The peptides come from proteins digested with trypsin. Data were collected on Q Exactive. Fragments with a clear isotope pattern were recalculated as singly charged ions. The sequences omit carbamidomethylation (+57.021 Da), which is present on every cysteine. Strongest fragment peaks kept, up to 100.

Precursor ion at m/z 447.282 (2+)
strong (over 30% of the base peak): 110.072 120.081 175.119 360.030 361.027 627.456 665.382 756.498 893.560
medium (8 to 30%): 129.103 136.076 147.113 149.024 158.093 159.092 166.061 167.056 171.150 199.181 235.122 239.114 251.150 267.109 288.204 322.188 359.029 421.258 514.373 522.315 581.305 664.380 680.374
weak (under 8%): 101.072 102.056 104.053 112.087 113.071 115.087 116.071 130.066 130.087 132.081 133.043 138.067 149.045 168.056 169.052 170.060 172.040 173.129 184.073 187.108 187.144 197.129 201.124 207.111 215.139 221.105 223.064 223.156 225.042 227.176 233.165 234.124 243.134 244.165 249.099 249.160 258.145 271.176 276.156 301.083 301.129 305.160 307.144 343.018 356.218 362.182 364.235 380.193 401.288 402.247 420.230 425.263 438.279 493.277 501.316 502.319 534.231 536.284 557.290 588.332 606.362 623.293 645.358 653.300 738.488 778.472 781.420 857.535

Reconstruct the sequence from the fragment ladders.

Charge 2+ and m/z 447.282 put the neutral mass of the precursor at 892.549 Da.

Take water plus a proton (19.018) as the start and read the y series from the C-terminus:
y1 175.119: +156.101 = R
y2 288.204: +113.085 = L/I
y3 401.288: +113.084 = L/I
y4 514.373: +113.085 = L/I
y5 627.456: +113.083 = L/I
y6 756.498: +129.042 = E
Last y ion to whole peptide (MH+): 137.06 = H

b ions read from the N-terminal end; the starting point is a proton (1.007):
b2 267.109: +266.102 = a gap that may be E + H (this step gives no order)
b3 380.193: +113.084 = L/I
b4 493.277: +113.084 = L/I
b5 606.362: +113.085 = L/I
Spacing between the final b ion and MH+ minus water: 269.18 = a gap that may be L/I + R (this step gives no order)

This spectrum was matched to HELLLLR, which has a computed mass of 892.549 Da. These steps cannot tell L from I.

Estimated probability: 0.99
Matched peaks:
  102.056 imm E
  110.072 imm H
  112.087 imm R-NH3
  158.093 y(1)-NH3
  175.119 y(1)
  239.114 a(2)
  249.099 b(2)-H2O
  267.109 b(2)
  271.176 y(2)-NH3
  288.204 y(2)
  356.218 internal ELL
  362.182 b(3)-H2O
  380.193 b(3)
  401.288 y(3)
  438.279 prec-H2O^2
  493.277 b(4)
  514.373 y(4)
  606.362 b(5)
  627.456 y(5)
  738.488 y(6)-H2O
  756.498 y(6)
  893.560 prec